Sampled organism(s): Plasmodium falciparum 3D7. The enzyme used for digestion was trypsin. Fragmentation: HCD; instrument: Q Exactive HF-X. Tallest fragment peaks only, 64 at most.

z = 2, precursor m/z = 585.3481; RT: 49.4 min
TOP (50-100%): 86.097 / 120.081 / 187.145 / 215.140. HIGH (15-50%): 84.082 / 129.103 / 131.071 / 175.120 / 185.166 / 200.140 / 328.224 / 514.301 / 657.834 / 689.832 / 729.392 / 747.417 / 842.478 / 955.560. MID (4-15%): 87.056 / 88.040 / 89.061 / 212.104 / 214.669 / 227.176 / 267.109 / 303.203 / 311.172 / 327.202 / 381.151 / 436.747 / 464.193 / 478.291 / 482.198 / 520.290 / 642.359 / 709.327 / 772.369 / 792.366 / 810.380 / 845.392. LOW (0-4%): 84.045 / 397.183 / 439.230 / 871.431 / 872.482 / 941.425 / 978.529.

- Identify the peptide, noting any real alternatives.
  TIILSGAPNVGK
Match probability: 0.99

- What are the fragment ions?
  84.082 = K-NH3 immonium, 86.097 = L/I immonium, 87.056 = N immonium, 129.103 = y1-H2O, 187.145 = a2, 212.104 = int(PN), 215.140 = b2, 227.176 = int(II), 303.203 = y3, 311.172 = int(PNV), 328.224 = b3, 514.301 = y5, 642.359 = y7, 729.392 = y8, 842.478 = y9, 955.560 = y10